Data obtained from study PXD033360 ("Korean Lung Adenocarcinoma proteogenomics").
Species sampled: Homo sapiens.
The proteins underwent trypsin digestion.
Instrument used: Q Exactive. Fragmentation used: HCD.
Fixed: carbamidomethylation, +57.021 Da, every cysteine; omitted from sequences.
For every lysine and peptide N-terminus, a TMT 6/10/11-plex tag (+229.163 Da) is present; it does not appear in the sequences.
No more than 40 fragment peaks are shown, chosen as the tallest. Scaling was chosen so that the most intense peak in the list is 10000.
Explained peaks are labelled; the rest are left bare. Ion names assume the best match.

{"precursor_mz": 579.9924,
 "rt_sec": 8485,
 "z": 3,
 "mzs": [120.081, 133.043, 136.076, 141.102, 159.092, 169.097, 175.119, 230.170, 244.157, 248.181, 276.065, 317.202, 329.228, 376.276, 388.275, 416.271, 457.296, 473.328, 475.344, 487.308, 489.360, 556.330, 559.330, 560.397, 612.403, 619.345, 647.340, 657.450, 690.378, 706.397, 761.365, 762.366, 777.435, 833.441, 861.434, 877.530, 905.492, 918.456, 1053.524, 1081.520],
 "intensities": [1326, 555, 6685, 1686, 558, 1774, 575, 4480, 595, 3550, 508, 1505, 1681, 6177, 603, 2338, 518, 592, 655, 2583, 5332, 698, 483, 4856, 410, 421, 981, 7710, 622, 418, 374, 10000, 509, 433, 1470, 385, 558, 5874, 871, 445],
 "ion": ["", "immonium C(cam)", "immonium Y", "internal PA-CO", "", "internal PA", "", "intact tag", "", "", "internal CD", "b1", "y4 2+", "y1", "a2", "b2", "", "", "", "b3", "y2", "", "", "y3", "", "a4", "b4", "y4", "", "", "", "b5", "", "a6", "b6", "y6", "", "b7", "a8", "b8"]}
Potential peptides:
1. SVACDVGYPALK	0.99
Mods: only the fixed ones | Error: +1.0 ppm | Backbone bonds with an ion: 11 of 11 | Protein's organism: Homo sapiens | Precursor neutral mass: 1736.955 Da